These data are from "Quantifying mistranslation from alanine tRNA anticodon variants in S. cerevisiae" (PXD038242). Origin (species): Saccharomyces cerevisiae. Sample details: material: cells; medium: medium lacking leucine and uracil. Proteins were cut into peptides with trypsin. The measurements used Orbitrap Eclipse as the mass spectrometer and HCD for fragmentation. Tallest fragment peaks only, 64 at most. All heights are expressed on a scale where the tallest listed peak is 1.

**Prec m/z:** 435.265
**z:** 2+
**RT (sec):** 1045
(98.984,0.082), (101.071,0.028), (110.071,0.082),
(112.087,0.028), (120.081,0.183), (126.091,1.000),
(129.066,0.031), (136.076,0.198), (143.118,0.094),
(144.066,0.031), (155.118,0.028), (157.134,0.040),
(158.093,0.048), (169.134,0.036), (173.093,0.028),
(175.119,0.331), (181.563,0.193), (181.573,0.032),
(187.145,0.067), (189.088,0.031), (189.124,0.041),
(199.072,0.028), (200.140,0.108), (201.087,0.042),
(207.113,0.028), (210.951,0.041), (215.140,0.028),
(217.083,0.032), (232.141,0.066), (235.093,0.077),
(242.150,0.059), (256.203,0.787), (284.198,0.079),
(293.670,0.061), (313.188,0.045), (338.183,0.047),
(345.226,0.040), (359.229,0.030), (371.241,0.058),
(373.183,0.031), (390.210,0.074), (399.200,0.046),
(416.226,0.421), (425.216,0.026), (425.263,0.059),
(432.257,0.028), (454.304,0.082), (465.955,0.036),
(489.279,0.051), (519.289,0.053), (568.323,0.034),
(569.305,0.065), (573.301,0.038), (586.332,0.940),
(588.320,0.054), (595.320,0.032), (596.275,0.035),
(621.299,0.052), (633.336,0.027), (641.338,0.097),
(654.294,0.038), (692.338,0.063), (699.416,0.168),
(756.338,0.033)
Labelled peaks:
112.087 R-NH3 immonium
126.091 K(ac)-NH3 immonium
143.118 a1
158.093 y1-NH3
175.119 y1
256.203 a2
284.198 b2
293.670 y5++
399.200 y4-NH3
416.226 y4
454.304 b3
568.323 y5-H2O
569.305 y5-NH3
586.332 y5
699.416 y6
Peptide call: K[Acetyl]LK[Acetyl]PGSR (strong)
PTMs: acetylation on K1 and acetylation on K3
Monoisotopic mass: 868.5131 Da
Explained intensity: 61%
Precursor neutral mass: 868.515 Da
Stretches of unproven order: P4-S6